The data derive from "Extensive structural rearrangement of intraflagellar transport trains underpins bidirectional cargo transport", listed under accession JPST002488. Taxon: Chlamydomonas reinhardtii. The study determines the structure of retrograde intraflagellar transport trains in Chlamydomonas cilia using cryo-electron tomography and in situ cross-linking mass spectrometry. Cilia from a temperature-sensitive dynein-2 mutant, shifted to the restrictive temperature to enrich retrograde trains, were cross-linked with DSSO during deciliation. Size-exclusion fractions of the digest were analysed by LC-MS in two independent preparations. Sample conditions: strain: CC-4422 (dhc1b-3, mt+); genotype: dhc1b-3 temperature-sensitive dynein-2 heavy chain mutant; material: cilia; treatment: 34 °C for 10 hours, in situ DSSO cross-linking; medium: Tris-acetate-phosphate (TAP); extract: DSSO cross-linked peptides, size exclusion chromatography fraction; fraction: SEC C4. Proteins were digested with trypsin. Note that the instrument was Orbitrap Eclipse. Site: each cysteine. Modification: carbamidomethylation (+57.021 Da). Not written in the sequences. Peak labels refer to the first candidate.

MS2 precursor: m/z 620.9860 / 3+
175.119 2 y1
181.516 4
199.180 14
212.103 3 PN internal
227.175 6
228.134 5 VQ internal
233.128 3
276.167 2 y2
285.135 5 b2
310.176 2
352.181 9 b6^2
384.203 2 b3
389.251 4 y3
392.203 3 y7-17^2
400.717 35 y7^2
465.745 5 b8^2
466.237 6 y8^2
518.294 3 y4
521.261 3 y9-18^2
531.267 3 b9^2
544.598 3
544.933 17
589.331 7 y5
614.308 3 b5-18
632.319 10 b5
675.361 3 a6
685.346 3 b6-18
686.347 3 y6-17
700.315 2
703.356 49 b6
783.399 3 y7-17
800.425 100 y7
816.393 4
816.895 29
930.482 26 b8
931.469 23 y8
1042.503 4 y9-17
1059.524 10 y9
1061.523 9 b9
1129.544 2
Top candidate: HFVTFAVQMPNAEITR
Est. probability: 99%
Alternative assignments: none close
PTMs: none | Formula: C84H129N23O23S | Precursor mass error: +0.5 ppm | Explained intensity: 80% | Bonds covered: 12 of 15 | Neutral mass: 1859.936 Da | Order not shown by the fragments: H1-F2, T4-F5, P10-N11